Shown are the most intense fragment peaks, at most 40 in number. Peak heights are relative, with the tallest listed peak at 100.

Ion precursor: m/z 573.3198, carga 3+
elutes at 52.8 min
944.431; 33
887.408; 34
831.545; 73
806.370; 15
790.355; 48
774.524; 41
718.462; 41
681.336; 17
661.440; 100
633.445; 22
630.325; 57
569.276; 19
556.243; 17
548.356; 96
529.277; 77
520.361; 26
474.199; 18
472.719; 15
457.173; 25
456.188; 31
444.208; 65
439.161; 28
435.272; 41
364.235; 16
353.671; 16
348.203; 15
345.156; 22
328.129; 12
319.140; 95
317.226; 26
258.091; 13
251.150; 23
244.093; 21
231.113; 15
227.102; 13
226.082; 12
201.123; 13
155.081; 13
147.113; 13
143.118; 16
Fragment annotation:
155.081,internal GP
251.150,internal LH
258.091,internal PC[Carbamidomethyl]
319.140,y2
348.203,internal PIH
364.235,internal LHL
435.272,b4
444.208,y7 2+
456.188,internal PC[Carbamidomethyl]TP
472.719,y8 2+
520.361,a5
529.277,y4
548.356,b5
569.276,internal PC[Carbamidomethyl]TPI
630.325,y5
633.445,a6
661.440,b6
774.524,b7
790.355,y6
831.545,b8
887.408,y7
944.431,y8
Candidates, best first:
#1 LALHLLLGPC[Carbamidomethyl]TPIHY [very strong]
Modifications: carbamidomethylation on C10
Theoretical neutral mass: 1716.9385 Da
Bond coverage: 9 of 14
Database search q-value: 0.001
Species: Homo sapiens
Precursor neutral mass: 1716.938 Da

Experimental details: Organism(s): Homo sapiens. The protein sample was treated with trypsin for digestion. The instrument was Orbitrap Fusion Lumos, and the fragmentation method was HCD.